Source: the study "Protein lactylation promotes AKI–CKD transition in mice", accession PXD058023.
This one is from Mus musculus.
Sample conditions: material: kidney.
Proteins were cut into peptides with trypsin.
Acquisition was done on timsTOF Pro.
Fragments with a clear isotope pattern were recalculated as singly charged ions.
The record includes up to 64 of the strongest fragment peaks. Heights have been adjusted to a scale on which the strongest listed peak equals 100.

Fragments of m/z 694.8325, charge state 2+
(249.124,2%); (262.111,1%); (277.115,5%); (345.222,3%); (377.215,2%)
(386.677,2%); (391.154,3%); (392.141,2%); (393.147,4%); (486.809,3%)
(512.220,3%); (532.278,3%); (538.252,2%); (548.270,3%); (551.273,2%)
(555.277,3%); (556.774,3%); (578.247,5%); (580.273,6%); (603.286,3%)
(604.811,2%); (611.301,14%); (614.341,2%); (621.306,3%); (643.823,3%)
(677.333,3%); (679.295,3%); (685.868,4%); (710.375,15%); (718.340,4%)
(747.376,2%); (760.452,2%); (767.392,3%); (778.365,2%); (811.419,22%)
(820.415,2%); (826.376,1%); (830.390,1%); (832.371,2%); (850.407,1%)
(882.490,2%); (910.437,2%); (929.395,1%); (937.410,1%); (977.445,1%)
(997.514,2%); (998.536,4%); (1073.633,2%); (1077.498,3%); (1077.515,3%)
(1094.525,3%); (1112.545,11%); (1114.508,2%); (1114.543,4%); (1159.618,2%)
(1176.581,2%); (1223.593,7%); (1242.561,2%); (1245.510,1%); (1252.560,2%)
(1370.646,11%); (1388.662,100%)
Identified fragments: y_5 at 611.301, y_6 at 710.375, y_7 at 811.419, y_8 at 997.514, y_9 at 1112.545, y_9 2+ at 556.774, y_10 2+ at 621.306, b_2 at 277.115, b_3 at 392.141, b_4 at 578.247, b_5 at 679.295, b_6 at 778.365, b_10 at 1242.561, y_9-H2O at 1094.525, y_9-NH3 2+ at 548.270, y_10-H2O at 1223.593, b_7-NH3 at 832.371, a_2 at 249.124, prec at 1388.662
Sequences that fit:
1. FEDK[+58.0055]TVAYTEK, probability 75%